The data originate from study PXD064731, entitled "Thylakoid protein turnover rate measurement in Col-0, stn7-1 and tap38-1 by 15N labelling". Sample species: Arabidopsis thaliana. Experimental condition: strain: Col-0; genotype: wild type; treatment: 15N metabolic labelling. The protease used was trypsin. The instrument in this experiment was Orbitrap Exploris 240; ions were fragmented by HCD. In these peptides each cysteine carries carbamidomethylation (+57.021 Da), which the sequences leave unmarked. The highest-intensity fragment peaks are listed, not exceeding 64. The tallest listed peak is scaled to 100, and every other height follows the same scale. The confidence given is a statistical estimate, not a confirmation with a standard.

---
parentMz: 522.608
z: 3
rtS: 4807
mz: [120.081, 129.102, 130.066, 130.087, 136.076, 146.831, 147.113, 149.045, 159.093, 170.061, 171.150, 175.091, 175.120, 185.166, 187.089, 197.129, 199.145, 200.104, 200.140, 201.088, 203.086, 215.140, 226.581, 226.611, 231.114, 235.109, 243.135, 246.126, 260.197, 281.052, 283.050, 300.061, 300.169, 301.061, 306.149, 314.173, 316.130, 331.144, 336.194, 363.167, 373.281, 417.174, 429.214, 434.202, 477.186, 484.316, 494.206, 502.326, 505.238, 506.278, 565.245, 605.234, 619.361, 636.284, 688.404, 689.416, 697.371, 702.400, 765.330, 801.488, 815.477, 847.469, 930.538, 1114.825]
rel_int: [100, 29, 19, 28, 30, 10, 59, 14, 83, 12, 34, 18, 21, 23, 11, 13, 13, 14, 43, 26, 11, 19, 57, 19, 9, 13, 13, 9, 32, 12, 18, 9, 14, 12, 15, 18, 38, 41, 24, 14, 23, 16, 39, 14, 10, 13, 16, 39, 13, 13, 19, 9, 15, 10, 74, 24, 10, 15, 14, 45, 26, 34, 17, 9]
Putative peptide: MAQYAAELWELLK
Confidence: 99%
Other candidates: none
Mods: none
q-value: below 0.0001
Observed mass: 1564.802 Da
Residues the ladder does not order: M1-A2
Annotated peaks: 147.113 [y1] | 260.197 [y2] | 373.281 [y3] | 502.326 [y4] | 688.404 [y5] | 801.488 [y6] | 930.538 [y7] | 203.086 [b2] | 331.144 [b3] | 494.206 [b4] | 565.245 [b5] | 636.284 [b6] | 765.330 [b7] | 129.102 [y1-H2O] | 130.087 [y1-NH3] | 484.316 [y4-H2O] | 336.194 [y5-NH3++] | 477.186 [b4-NH3] | 175.091 [a2] | 314.173 [int(AEL)] | 363.167 [int(AQY)] | 429.214 [int(ELW)] | 434.202 [int(AQYA)] | 136.076 [immonium Y] | 159.093 [immonium W]